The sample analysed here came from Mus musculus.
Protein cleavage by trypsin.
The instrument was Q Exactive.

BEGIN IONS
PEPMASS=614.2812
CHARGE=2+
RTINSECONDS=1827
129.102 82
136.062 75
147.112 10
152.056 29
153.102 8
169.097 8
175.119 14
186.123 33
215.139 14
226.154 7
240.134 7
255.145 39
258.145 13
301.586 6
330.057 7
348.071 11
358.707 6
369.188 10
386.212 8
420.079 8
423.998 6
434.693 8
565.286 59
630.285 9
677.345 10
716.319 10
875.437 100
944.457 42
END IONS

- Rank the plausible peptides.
    KGS[Phospho]PTSGFPNR, probability 0.99

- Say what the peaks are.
  b(2)-NH3+ 169.10; y(1)+ 175.12; b(2)+ 186.12; b(3)-H3PO4+ 255.15; y(3)-NH3+ 369.19; y(3)+ 386.21; p-H3PO4++ 565.29; y(6)+ 677.35; y(8)+ 875.44; y(9)-H3PO4+ 944.46

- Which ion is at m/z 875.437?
  Identity of m/z 875.437: y(8)+ - the last 8 residues (PTSGFPNR), charge 1+.